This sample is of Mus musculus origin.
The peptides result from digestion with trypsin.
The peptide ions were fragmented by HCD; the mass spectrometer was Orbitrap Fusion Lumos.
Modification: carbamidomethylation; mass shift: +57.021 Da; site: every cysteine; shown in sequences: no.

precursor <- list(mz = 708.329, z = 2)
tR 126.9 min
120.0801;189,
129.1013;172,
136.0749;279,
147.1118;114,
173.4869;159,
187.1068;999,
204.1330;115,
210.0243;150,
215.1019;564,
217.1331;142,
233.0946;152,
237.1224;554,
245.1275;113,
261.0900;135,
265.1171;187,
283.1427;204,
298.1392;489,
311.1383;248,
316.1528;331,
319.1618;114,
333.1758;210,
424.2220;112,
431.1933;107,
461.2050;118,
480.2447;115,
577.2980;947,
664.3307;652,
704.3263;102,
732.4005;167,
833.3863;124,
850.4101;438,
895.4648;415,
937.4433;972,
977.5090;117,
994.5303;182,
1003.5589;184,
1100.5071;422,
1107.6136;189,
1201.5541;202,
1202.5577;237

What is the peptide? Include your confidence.
DVTYSWSPFGEK
P(correct): 0.99

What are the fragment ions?
y1 at 147.1118, y3 at 333.1758, y4 at 480.2447, y5 at 577.2980, y6 at 664.3307, y7 at 850.4101, y8 at 937.4433, y9 at 1100.5071, y10 at 1201.5541, b2 at 215.1019, b3 at 316.1528, y1-H2O at 129.1013, y7-NH3 at 833.3863, b3-H2O at 298.1392, b4-H2O at 461.2050, a2 at 187.1068, int(PF-CO) at 217.1331, int(TY-CO) at 237.1224, int(PF) at 245.1275, int(TY) at 265.1171, int(PFGE) at 431.1933, imm F at 120.0801, imm Y at 136.0749, y10 iso1 at 1202.5577